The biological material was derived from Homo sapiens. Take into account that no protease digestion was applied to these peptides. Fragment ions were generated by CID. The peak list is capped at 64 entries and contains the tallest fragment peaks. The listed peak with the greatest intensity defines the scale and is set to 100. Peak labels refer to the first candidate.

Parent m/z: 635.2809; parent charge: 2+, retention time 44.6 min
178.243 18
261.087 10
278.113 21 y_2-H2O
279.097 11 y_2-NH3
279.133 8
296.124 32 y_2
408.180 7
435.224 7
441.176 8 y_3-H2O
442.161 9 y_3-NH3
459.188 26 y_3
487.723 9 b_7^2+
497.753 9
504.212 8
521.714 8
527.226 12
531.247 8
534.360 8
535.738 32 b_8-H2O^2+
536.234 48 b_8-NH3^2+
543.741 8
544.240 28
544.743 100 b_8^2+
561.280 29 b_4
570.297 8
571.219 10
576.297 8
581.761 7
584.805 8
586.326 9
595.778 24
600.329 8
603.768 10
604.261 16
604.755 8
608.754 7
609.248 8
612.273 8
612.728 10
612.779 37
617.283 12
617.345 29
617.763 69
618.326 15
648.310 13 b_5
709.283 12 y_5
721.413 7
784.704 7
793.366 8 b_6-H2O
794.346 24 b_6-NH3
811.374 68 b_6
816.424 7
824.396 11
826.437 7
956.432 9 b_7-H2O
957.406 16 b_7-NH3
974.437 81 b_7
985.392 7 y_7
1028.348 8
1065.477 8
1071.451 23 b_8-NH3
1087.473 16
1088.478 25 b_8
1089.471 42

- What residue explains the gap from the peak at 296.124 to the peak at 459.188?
  The spacing comes out at 163.064. That corresponds to tyrosine (Y), residue mass 163.063.

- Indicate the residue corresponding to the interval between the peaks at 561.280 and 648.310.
  With a residue mass of 87.032, serine (S) matches the gap of 87.030.

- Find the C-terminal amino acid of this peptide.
  Tyrosine, i.e. Y.

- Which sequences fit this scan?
  QRFESYYNY
Confidence: very strong, 99%

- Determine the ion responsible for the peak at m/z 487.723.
  The peak at m/z 487.723 is the ion b_7^2+, which here means the first 7 residues (QRFESYY), charge 2+.

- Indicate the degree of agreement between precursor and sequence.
  The m/z calculates to 635.2804, so the error is +0.8 ppm.

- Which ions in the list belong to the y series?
  y2, y3, y5 and y7.

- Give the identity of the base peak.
  The ion at m/z 544.743 is b_8^2+, corresponding to the first 8 residues (QRFESYYN), charge 2+.